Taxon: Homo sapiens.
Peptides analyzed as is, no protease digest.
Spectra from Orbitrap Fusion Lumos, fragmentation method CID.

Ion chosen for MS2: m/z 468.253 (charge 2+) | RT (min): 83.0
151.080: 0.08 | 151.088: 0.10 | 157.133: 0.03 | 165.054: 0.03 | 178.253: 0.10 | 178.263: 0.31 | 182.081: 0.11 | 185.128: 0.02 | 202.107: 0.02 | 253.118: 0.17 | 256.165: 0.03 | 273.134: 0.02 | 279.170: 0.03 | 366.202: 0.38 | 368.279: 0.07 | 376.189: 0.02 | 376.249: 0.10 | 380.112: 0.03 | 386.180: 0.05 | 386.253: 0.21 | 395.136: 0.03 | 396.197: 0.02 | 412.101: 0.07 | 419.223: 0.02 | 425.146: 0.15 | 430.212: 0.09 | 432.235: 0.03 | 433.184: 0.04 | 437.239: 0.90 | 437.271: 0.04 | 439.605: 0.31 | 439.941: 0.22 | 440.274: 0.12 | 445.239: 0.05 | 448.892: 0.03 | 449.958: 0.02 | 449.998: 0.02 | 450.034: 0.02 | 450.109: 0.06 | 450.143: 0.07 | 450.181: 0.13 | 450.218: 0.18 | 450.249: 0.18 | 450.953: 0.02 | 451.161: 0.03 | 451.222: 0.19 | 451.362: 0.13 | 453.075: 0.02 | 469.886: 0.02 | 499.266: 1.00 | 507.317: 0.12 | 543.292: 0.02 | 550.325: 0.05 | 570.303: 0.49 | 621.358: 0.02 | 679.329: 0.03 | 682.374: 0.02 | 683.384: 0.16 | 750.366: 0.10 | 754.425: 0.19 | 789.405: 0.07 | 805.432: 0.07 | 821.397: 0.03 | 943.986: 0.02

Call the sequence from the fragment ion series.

The precursor sits at m/z 468.253 with charge 2+, so the neutral mass is 934.491 Da.

y series from the C-terminal end, starting value H2O + H+ (19.018):
y1 182.081: +163.063 = Y
y2 253.118: +71.037 = A
y3 366.202: +113.084 = L/I
y4 437.239: +71.037 = A
y5 550.325: +113.086 = L/I
y6 621.358: +71.033 = A
From the last y ion to the intact peptide (MH+): 314.14 = maybe Q + W; order not shown

b fragments, read from the N-terminus, starting with one proton (1.007):
b ion 386.180: +385.173 = a stretch of undetermined residues
b ion 499.266: +113.086 = L/I
b ion 570.303: +71.037 = A
b ion 683.384: +113.081 = L/I
b ion 754.425: +71.041 = A
Taking water and the last b ion from MH+ leaves 163.06 = Y

Partial sequence: [gap 314.14]ALALAY. L is written for L/I.

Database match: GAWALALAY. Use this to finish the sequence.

314.14 Da is GAW, whose residues add up to 314.138.
The peptide's calculated mass is 934.491 Da.

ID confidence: firm, 99%
Explained peaks:
mz,ion
499.266,b5
437.239,y4
570.303,b6
366.202,y3
754.425,b8
253.118,y2
683.384,b7
182.081,y1
550.325,y5
386.180,b4
157.133,int(AL-28)
256.165,int(ALA)
185.128,int(AL)
621.358,y6